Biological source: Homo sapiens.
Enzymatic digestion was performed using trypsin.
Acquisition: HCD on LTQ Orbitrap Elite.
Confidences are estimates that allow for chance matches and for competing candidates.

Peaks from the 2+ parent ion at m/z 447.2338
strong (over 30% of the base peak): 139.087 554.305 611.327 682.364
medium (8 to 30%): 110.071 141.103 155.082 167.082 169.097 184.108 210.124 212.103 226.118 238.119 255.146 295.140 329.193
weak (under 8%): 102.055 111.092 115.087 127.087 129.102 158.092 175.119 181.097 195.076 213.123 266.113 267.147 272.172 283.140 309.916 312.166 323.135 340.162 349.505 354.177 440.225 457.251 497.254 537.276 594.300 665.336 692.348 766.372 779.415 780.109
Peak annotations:
m/z 175.12: y1
m/z 272.17: y2
m/z 329.19: y3
m/z 457.25: y4
m/z 554.31: y5
m/z 611.33: y6
m/z 682.36: y7
m/z 779.42: y8
m/z 212.10: b2
m/z 283.14: b3
m/z 340.16: b4
m/z 158.09: y1-NH3
m/z 312.17: y3-NH3
m/z 440.23: y4-NH3
m/z 537.28: y5-NH3
m/z 594.30: y6-NH3
m/z 665.34: y7-NH3
m/z 184.11: a2
m/z 255.15: a3
m/z 127.09: int. GP-CO
m/z 141.10: int. PA-CO
m/z 155.08: int. GP
m/z 169.10: int. PA
m/z 226.12: int. PQ
m/z 354.18: int. AGPQ
Proposed sequence: [Carbamidomethyl]-GPAGPQGPR, high, 85%; none of these, very low, 15%
Modified residues: carbamidomethylation on the N-terminus; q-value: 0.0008; Source protein: Collagen alpha-1(I) chain (COL1A1, P02452); Residues: 1085-1093; Organism: Homo sapiens; Neutral mass: 892.453 Da; Residues whose order the peaks leave open: none